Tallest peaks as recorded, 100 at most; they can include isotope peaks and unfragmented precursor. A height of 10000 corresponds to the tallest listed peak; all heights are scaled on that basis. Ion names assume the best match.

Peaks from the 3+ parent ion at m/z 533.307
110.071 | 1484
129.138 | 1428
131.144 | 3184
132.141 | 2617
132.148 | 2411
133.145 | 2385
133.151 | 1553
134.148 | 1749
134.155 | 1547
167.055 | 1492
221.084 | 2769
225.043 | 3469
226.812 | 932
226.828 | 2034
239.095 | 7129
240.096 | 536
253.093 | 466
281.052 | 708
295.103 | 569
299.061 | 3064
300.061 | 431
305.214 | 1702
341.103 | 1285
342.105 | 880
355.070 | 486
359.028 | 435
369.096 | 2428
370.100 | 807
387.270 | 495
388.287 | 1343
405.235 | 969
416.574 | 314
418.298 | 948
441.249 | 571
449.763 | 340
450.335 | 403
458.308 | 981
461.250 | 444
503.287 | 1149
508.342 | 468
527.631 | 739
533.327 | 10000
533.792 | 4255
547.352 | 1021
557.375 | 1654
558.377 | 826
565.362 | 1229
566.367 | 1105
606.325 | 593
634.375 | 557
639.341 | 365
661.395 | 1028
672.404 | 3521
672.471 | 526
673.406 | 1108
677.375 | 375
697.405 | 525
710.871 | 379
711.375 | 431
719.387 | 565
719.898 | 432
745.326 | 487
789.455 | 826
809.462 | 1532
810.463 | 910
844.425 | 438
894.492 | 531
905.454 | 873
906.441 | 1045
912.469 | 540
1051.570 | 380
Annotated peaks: y3 387.27, y4 458.31, y5 557.38, y6 672.40, y7 809.46, y7(2+) 405.24, y9 1051.57, b2 547.35, b3 661.40, b4 789.46, b8(2+) 606.33, parent-NH3(3+) 527.63, immonium H 110.07, tag ion 305.21, reporter ion 129.14, reporter ion 131.14, reporter ion 132.14, reporter ion 132.15, reporter ion 133.15, reporter ion 133.15, reporter ion 134.15, reporter ion 134.16, y5+i 558.38, y6+i 673.41, y7+i 810.46
Candidate: K(tmtpro)NNQHDVAIVR
ID confidence: very likely
Bonds covered: 7 of 10
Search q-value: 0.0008
Neutral mass: 1596.899 Da
Residues the ladder does not order: K1-N2, I9-R11

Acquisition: Protein cleavage by trypsin. Instrument used: Orbitrap Fusion Lumos.